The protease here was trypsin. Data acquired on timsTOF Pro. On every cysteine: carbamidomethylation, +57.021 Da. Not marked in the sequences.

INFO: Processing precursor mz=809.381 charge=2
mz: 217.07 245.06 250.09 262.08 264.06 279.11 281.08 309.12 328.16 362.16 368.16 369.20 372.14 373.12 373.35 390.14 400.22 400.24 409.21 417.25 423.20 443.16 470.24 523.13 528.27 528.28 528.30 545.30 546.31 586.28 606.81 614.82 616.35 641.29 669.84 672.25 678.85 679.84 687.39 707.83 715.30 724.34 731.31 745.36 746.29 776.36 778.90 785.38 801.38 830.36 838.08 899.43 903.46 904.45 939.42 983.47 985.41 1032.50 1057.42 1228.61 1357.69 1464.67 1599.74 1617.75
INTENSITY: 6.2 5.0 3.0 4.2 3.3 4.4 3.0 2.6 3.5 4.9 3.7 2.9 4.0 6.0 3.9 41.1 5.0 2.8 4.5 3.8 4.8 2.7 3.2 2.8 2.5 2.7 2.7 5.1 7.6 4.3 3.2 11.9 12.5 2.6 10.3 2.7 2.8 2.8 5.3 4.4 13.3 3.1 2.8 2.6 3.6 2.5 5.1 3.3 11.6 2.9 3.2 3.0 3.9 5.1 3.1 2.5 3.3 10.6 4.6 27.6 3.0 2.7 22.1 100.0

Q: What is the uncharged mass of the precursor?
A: Multiplying (m/z − 1.00728) by 2 gives a neutral mass of 1616.747 Da.

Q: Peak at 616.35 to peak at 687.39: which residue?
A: The spacing comes out at 71.04. That corresponds to alanine (A), residue mass 71.04.

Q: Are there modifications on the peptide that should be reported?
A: Yes, it has oxidation on M1.

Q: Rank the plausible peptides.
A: M[+15.9949]NQPVETDAAQQAAK
How sure: 99%

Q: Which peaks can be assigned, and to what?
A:
y4 417.25
y5 545.30
y6 616.35
y7 687.39
y9 903.46
y10 1032.50
y12 1228.61
y12 2+ 614.82
y13 2+ 678.85
b2 262.08
b3 390.14
b5 586.28
b6 715.30
y4-NH3 400.22
y5-NH3 528.28
y8-NH3 785.38
y13-H2O 2+ 669.84
b2-NH3 245.06
b3-H2O 372.14
b3-NH3 373.12
b4-CH4SO 423.20
b9-NH3 985.41
a3 362.16
internal-AQQ 328.16

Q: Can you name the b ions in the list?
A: b2, b3, b5 and b6.

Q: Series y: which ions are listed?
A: y4, y5, y6, y7, y9, y10, y12 and y13.